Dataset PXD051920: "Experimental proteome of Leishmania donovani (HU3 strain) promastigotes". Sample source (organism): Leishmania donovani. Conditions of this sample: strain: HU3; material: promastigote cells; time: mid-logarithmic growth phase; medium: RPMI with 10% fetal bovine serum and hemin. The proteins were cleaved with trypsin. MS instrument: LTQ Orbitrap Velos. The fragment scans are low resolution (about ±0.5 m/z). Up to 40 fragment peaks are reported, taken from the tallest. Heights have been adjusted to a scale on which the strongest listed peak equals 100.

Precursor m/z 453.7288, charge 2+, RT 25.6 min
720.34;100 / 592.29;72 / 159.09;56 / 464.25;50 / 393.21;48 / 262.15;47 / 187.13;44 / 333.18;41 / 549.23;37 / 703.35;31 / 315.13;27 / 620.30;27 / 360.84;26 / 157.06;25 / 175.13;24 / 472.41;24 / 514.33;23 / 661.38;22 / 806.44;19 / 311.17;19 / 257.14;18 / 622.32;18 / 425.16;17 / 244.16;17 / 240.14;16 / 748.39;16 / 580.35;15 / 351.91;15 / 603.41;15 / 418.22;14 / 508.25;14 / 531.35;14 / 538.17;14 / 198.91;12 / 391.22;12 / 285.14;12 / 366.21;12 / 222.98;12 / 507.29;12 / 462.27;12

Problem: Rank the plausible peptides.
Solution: SVQQAMSR, very high

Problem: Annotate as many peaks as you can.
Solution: 720.34 (y6) | 592.29 (y5) | 159.09 (a2) | 464.25 (y4) | 393.21 (y3) | 262.15 (y2) | 187.13 (b2) | 703.35 (y6-NH3) | 315.13 (b3) | 360.84 (y6²⁺) | 157.06 (y1-H2O) | 175.13 (y1) | 514.33 (b5) | 425.16 (b4-H2O) | 244.16 (y2-H2O)

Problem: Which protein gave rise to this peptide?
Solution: Nuclear migration protein nudC (LDBPK_140460, A0A3S5H6R4), residues 47 to 54.